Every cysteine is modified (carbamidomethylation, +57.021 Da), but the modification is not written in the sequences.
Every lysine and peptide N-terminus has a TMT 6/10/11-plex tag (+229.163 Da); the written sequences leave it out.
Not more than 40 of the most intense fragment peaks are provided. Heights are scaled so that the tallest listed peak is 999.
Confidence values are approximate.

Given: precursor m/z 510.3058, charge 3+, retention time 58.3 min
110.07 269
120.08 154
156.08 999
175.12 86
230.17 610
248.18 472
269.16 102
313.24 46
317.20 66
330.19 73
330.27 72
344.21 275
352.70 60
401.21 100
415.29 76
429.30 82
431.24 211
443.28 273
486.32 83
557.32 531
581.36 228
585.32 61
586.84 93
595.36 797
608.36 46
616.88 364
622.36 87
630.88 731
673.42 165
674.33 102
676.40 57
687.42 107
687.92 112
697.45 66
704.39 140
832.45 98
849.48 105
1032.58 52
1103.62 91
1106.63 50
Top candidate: NVNFQKAIH
Confidence: 0.99
Elemental formula: C64[13C]8H115N17[15N]2O17 | Intensity explained: 70% | Cleavages seen: 8 of 8 | Observed mass: 1527.896 Da | Specificity: one end was not made by the enzyme
Identified fragments: 156.08 (y1), 269.16 (y2), 697.45 (y4), 344.21 (b1), 443.28 (b2), 557.32 (b3), 704.39 (b4), 832.45 (b5), 595.36 (b6²⁺), 630.88 (b7²⁺), 687.42 (b8²⁺), 586.84 (b6-NH3²⁺), 622.36 (b7-NH3²⁺), 415.29 (a2), 676.40 (a4), 429.30 (KA internal), 486.32 (QK internal), 110.07 (H immonium), 120.08 (F immonium), 230.17 (intact tag), 687.92 (b8²⁺ isotope)

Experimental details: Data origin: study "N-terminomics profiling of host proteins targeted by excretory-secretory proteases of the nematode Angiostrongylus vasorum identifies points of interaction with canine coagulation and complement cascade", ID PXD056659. Species in the dataset: Canis lupus familiaris and Angiostrongylus vasorum. Sample conditions: material: serum; health: healthy; tmt channels: Angiostrongylus vasorum ESP-treated and PBS control, 5 dogs each; extract: post-polymer N-terminal peptides (TAILS). Digestion enzyme: trypsin. Instrument: Orbitrap Fusion Lumos; fragmentation: HCD.